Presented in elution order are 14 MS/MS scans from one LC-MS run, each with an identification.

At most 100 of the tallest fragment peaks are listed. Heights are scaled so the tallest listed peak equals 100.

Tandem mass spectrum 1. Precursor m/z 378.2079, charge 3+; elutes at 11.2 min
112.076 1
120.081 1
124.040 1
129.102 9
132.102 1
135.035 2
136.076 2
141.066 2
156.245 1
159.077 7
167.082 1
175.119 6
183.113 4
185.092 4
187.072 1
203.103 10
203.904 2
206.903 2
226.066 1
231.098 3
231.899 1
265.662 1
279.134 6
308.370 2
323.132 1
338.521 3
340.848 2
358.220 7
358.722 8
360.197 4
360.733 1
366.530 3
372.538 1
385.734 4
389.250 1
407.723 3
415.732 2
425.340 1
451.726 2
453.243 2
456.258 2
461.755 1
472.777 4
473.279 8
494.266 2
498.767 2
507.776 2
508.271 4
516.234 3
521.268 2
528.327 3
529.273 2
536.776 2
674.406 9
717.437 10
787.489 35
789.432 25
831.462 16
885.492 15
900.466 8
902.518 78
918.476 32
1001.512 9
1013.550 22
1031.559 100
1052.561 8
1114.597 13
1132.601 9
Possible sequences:
1. TEDNKRRTL, probability 99%
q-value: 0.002
Protein's organism: Homo sapiens
Stretches of unproven order: N4-R6
Explained peaks: {"y1": 132.102, "a2": 203.103, "b2": 231.098, "y6-NH3++": 385.734, "y3": 389.250, "y4-NH3": 528.327, "y6": 787.489, "y7-NH3": 885.492, "b7": 900.466, "y7": 902.518, "b8": 1001.512, "y8-H2O": 1013.550, "y8": 1031.559, "precursor": 1132.601}

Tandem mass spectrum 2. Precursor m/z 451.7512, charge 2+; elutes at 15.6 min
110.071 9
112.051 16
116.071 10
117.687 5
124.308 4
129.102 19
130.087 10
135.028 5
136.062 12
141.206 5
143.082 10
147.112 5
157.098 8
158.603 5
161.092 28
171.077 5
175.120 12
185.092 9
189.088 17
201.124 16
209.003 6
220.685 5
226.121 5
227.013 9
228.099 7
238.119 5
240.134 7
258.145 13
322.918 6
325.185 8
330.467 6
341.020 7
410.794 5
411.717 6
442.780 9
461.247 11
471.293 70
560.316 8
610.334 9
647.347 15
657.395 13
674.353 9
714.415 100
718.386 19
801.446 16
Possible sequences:
1. TSGSVPVQK, probability 99%
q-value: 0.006
Protein's organism: Homo sapiens
Stretches of unproven order: S4-V5, P6-Q8
Explained peaks: {"y1-H2O": 129.102, "y1-NH3": 130.087, "y1": 147.112, "a2": 161.092, "b2-H2O": 171.077, "b2": 189.088, "b3-H2O": 228.099, "y2-NH3": 258.145, "internal PVQ": 325.185, "y4": 471.293, "y6": 657.395, "y7": 714.415, "y8": 801.446}

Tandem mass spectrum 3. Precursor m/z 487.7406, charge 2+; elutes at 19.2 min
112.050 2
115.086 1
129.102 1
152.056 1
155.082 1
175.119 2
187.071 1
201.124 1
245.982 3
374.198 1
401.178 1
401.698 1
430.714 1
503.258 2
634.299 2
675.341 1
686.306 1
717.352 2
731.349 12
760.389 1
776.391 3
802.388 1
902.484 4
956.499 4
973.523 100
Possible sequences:
1. ATAPMAEQR, probability 90%
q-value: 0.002
Protein's organism: Homo sapiens
Stretches of unproven order: A1-T2, A6-Q8
Explained peaks: {"b2-H2O": 155.082, "y1": 175.119, "y7++": 401.698, "y4": 503.258, "y5": 634.299, "y6": 731.349, "y7": 802.388}

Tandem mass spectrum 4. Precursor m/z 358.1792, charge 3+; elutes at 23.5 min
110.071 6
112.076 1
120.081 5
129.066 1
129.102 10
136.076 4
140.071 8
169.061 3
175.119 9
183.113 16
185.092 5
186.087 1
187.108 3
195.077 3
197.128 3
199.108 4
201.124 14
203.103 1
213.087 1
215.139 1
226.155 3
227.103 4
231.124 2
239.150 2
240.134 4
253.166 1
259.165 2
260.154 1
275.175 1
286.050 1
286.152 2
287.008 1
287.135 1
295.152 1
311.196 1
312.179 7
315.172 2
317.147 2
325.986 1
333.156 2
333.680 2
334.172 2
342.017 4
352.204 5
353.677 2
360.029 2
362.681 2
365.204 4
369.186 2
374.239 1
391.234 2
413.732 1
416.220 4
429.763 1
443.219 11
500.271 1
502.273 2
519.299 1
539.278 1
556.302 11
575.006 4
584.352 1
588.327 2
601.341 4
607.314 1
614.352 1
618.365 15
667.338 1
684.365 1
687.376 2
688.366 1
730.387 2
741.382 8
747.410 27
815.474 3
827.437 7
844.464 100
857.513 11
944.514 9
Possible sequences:
1. ETTGQIMHR, probability 99%
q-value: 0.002
Protein's organism: Homo sapiens
Stretches of unproven order: E1-T3
Explained peaks: {"imm H": 110.071, "y1": 175.119, "a2": 203.103, "b2-H2O": 213.087, "y2-NH3": 295.152, "y2": 312.179, "y5-NH3++": 334.172, "y6-NH3++": 362.681, "y3": 443.219, "y4-NH3": 539.278, "y4": 556.302, "y5-NH3": 667.338, "y5": 684.365, "y6": 741.382}
Probably co-isolated: EVPEVTRSR, charge 3, m/z 358.20; its peaks: y4 519.299, y5 618.365, y6 747.410, y7 844.464

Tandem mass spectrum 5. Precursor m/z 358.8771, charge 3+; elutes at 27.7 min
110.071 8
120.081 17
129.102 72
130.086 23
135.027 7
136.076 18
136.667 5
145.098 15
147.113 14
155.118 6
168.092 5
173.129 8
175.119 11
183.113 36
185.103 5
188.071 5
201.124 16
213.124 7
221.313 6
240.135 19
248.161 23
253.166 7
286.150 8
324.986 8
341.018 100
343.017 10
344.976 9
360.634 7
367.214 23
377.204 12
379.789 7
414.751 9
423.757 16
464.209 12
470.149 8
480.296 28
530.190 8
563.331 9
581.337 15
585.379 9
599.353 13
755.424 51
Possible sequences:
1. EVLRTVETK, probability 99%
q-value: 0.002
Protein's organism: Homo sapiens
Stretches of unproven order: E1-V2, R4-T5
Explained peaks: {"y1-H2O": 129.102, "y1-NH3": 130.086, "y1": 147.113, "a2": 201.124, "y2": 248.161, "y6++": 367.214, "y3": 377.204, "y7-H2O++": 414.751, "y7++": 423.757, "b4-H2O": 480.296, "b5-H2O": 581.337, "b5": 599.353}

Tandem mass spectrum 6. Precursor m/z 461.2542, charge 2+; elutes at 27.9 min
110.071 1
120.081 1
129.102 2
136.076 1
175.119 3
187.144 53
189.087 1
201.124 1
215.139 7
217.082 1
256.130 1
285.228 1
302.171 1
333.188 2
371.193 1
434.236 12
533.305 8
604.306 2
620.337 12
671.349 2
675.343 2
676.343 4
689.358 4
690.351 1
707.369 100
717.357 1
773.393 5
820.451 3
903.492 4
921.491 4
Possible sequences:
1. TLSSVTSAR, probability 98%
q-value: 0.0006
Protein's organism: Homo sapiens
Stretches of unproven order: S7-A8
Explained peaks: {"y1": 175.119, "a2": 187.144, "internal TS": 189.087, "internal LS": 201.124, "b2": 215.139, "b3": 302.171, "y3": 333.188, "b4-H2O": 371.193, "y4": 434.236, "y5": 533.305, "y6": 620.337, "y7-H2O": 689.358, "y7": 707.369, "y8": 820.451}

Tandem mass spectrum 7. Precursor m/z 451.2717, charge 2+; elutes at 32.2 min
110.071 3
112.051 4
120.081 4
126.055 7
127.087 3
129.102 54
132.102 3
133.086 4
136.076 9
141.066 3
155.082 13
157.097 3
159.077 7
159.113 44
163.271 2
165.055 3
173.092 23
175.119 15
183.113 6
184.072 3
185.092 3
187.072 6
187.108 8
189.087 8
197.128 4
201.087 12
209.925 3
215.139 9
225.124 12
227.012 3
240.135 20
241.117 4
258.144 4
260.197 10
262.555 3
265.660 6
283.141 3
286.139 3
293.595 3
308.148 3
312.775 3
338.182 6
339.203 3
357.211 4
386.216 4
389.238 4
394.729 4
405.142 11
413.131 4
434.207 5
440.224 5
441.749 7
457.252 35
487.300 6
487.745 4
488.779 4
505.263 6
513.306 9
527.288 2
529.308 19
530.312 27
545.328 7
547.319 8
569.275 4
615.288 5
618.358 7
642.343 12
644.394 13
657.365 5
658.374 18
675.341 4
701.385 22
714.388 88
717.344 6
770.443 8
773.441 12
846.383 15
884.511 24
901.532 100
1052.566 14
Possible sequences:
1. KEVGVEKL, probability 90%
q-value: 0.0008
Protein's organism: Homo sapiens
Stretches of unproven order: G4-V5
Explained peaks: {"y1": 132.102, "b2-H2O": 240.135, "b2-NH3": 241.117, "b2": 258.144, "y2": 260.197, "b3-H2O": 339.203, "b3": 357.211, "y3": 389.238, "b5": 513.306, "y5": 545.328, "b6": 642.343, "y6": 644.394, "b7": 770.443, "y7": 773.441, "precursor": 901.532}

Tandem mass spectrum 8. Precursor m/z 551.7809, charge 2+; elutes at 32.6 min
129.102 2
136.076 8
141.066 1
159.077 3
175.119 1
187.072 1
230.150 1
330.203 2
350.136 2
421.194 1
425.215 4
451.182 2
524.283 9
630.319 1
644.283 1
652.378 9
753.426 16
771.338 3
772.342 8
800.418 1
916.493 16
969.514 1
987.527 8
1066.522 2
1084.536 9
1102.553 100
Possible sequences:
1. DAYTKVYSR, probability 99%
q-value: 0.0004
Protein's organism: Homo sapiens
Stretches of unproven order: Y7-S8
Explained peaks: {"imm Y": 136.076, "a2": 159.077, "y1": 175.119, "b2": 187.072, "b3": 350.136, "y3": 425.215, "b4": 451.182, "y4": 524.283, "y5": 652.378, "y6": 753.426, "y7": 916.493, "y8-H2O": 969.514, "y8": 987.527, "precursor": 1102.553}

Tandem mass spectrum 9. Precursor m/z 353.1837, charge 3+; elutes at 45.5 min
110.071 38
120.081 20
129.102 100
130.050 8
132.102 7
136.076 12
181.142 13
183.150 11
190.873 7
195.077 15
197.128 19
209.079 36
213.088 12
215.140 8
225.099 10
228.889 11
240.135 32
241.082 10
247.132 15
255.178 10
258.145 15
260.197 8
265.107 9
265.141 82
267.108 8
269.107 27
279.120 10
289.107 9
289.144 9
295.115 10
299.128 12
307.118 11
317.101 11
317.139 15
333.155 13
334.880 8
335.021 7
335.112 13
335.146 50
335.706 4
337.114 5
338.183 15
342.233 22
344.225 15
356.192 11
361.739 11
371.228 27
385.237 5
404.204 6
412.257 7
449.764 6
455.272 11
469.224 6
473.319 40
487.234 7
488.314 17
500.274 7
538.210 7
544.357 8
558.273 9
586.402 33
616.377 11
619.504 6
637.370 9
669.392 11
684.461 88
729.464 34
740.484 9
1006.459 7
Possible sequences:
1. KEIEAMHSL, probability 90%
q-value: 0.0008
Protein's organism: Homo sapiens
Stretches of unproven order: K1-E2, H7-S8
Explained peaks: {"imm H": 110.071, "y1": 132.102, "b2-H2O": 240.135, "b2": 258.145, "y3-H2O": 338.183, "y3": 356.192, "b3": 371.228, "y4-H2O": 469.224, "y4": 487.234, "b4": 500.274, "y5": 558.273}

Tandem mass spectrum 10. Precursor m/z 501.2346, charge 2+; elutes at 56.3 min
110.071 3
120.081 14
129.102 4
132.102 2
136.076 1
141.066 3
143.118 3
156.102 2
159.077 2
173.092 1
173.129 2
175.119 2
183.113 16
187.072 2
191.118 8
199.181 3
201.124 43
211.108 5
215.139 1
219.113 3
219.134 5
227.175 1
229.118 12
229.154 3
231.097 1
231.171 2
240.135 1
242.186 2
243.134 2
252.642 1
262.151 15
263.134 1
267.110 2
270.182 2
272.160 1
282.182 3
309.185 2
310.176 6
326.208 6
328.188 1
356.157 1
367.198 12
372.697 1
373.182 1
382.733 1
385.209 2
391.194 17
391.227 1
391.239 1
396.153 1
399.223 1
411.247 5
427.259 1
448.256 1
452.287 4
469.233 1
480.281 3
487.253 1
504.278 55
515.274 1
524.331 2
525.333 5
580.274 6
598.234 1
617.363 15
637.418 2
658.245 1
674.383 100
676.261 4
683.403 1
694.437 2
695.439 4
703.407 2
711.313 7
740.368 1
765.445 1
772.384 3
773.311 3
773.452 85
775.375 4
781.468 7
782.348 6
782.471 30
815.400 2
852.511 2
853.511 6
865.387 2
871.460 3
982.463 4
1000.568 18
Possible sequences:
1. GEDDKMPPL, probability 85%
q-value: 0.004
Protein's organism: Homo sapiens
Stretches of unproven order: G1-E2, D3-M6
Explained peaks: {"y1": 132.102, "a2": 159.077, "b2": 187.072, "y2": 229.154, "y3": 326.208, "b6-H2O": 658.245, "b6": 676.261, "b7": 773.311, "y7": 815.400}
Probably co-isolated: EVVGIIESR, charge 2, m/z 501.29; its peaks: y1 175.119, b2 229.118, y2 262.151, b3 328.188, b4 385.209, y3 391.194, y4 504.278, y5 617.363, y6 674.383, y7 773.452

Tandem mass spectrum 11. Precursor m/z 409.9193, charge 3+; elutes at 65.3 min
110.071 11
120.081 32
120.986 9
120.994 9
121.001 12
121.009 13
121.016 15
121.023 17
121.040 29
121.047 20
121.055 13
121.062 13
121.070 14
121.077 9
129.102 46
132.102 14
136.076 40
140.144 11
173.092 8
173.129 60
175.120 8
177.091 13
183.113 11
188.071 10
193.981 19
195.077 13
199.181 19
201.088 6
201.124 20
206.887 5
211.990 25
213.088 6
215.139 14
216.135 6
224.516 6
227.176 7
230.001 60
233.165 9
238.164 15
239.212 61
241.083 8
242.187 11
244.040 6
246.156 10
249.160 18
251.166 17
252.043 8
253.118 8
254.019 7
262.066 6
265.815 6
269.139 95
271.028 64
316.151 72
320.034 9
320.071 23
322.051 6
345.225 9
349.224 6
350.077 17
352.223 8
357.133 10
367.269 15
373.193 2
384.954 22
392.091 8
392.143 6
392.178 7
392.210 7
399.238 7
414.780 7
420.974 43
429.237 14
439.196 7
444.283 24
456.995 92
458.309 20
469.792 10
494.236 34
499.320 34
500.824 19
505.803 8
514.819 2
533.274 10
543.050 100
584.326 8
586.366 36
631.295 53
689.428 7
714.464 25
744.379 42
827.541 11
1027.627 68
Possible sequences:
1. TVAELKQLVAR, probability 99%
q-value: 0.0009
Protein's organism: Homo sapiens
Stretches of unproven order: T1-V2, A3-E4
Explained peaks: {"a2": 173.129, "y1": 175.120, "b2-H2O": 183.113, "b2": 201.124, "y2": 246.156, "y3": 345.225, "y6-NH3++": 349.224, "y4": 458.309, "y8-H2O++": 469.792, "y9-NH3++": 505.803, "y5": 586.366, "y6": 714.464, "y7": 827.541, "y9": 1027.627}

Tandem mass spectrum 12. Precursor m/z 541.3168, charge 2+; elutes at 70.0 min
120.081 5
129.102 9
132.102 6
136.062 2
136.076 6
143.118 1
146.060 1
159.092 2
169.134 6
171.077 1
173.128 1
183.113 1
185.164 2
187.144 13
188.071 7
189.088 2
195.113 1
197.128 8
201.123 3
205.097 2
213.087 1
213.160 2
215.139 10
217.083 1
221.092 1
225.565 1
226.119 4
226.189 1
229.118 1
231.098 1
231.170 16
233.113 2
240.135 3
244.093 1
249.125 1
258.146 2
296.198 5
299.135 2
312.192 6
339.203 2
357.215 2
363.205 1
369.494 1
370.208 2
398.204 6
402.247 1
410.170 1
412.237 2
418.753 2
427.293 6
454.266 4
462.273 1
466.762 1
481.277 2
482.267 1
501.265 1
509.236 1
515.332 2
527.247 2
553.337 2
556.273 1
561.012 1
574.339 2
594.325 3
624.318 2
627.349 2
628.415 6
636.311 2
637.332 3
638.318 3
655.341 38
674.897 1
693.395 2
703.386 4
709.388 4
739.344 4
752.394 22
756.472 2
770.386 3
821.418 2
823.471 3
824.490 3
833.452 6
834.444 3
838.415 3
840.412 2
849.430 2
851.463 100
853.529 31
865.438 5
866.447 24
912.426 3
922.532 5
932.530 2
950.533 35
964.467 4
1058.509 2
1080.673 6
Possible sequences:
1. KEPGSGVPVVL, probability 99%
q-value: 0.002
Protein's organism: Homo sapiens
Stretches of unproven order: K1-E2, P3-G6
Explained peaks: {"y1": 132.102, "internal VP-CO": 169.134, "internal VP": 197.128, "y2-H2O": 213.160, "y2": 231.170, "b2-H2O": 240.135, "b2": 258.146, "internal VPV": 296.198, "internal PGSG": 299.135, "internal PGSGV": 398.204, "y4": 427.293, "b10-H2O++": 466.762, "b6": 556.273, "a7": 627.349, "b7-H2O": 637.332, "b7-NH3": 638.318, "b7": 655.341, "b8": 752.394, "a9": 823.471, "y9": 824.490, "b9-H2O": 833.452, "b9-NH3": 834.444, "b9": 851.463, "a10": 922.532, "b10-H2O": 932.530, "b10": 950.533}

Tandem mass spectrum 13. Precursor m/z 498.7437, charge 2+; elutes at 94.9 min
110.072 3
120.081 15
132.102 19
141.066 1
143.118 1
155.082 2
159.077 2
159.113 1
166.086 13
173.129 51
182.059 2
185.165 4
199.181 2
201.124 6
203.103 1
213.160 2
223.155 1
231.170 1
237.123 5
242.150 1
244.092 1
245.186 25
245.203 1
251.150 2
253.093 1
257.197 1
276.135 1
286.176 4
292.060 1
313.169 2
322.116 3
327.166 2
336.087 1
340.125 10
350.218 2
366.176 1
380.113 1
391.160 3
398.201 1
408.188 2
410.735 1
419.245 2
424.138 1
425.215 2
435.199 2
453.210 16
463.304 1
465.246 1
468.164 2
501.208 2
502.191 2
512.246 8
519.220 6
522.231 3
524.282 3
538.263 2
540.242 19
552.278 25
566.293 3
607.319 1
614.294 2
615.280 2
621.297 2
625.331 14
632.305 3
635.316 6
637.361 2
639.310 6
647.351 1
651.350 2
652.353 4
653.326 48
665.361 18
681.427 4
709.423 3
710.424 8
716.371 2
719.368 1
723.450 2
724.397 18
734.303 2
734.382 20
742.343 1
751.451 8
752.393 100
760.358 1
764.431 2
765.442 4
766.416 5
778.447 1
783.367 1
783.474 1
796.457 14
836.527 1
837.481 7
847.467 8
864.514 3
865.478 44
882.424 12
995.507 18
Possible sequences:
1. QDFQIQAF, probability 90%
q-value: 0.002
Protein's organism: Homo sapiens
Stretches of unproven order: Q1-D2
Explained peaks: {"imm F": 120.081, "y1": 166.086, "y2": 237.123, "b2": 244.092, "b3": 391.160, "b4-H2O": 501.208, "b4-NH3": 502.191, "b4": 519.220, "b5-H2O": 614.294, "b5-NH3": 615.280, "b5": 632.305, "b6": 760.358}

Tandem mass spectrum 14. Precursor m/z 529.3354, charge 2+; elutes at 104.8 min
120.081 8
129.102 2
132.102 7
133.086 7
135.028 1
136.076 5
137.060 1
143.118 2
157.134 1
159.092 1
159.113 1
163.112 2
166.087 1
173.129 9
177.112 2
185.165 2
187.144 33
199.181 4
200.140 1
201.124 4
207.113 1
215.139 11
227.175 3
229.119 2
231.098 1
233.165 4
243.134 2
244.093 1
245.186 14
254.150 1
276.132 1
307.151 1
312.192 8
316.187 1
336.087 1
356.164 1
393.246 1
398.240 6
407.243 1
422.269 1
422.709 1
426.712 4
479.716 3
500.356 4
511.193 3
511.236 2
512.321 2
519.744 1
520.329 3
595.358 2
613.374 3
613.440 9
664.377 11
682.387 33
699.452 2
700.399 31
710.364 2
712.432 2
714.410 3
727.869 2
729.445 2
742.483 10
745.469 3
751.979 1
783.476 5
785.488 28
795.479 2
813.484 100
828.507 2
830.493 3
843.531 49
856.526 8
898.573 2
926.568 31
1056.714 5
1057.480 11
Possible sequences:
1. TLTELRVLL, probability 99%
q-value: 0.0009
Protein's organism: Homo sapiens
Stretches of unproven order: T1-L2
Explained peaks: {"y1": 132.102, "a2": 187.144, "b2": 215.139, "y2-H2O": 227.175, "internal TE": 231.098, "internal EL": 243.134, "y2": 245.186, "b3": 316.187, "b7-H2O++": 398.240, "b7++": 407.243, "y7++": 422.269, "y4": 500.356, "precursor-H2O++": 520.329, "y5": 613.440, "b6": 714.410, "y6": 742.483, "a7": 785.488, "b7-H2O": 795.479, "b7": 813.484, "y7": 843.531, "a8": 898.573, "b8": 926.568}

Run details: The analysed material came from Homo sapiens. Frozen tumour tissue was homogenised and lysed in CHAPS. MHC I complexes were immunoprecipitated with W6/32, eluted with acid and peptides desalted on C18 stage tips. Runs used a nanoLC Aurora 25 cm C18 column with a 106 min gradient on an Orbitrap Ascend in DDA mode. Sample details: material: primary tumor tissue (colon); clinical group: colorectal adenocarcinoma; extract: HLA class I peptides (W6/32 immunoprecipitation). Digestion protocol: none (no protease). Acquisition instrument: Orbitrap Ascend.